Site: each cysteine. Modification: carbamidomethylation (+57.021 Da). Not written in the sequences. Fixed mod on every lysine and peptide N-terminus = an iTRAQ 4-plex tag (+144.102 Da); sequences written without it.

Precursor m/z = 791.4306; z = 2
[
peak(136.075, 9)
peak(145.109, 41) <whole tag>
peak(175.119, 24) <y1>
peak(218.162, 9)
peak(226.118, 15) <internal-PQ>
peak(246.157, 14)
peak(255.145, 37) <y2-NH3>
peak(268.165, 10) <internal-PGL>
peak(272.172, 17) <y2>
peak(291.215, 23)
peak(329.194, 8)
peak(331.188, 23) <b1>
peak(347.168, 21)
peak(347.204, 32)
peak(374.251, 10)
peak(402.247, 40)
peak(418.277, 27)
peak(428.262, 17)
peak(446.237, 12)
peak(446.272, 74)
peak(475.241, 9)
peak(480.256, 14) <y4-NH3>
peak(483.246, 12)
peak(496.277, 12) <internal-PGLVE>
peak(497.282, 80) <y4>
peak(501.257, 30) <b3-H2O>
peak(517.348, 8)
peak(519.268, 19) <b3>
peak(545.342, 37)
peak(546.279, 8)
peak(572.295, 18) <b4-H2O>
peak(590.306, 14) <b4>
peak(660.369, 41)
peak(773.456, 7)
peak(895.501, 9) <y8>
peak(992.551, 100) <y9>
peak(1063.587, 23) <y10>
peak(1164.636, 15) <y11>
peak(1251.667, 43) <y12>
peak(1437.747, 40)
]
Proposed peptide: WSTAPGLVEPQPR 0.99
Molecular formula: C69[13C]3H112N19[15N]O20; Monoisotopic mass: 1580.8433 Da; Explained intensity: 54%; Backbone bonds with an ion: 8 of 12; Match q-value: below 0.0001; Protein match: High affinity cAMP-specific and IBMX-insensitive 3',5'-cyclic phosphodiesterase 8A (Pde8a, O88502); Organism: Mus musculus; Neutral mass: 1580.847 Da

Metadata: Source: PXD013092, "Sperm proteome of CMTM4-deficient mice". The sample comes from Mus musculus. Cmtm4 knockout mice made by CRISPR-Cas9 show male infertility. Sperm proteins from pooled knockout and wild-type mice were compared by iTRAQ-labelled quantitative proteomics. Recorded for this sample: material: sperm; itraq mix: Cmtm4 knockout and wild type. Proteins were cut into peptides with trypsin. For these measurements the instrument was Q Exactive.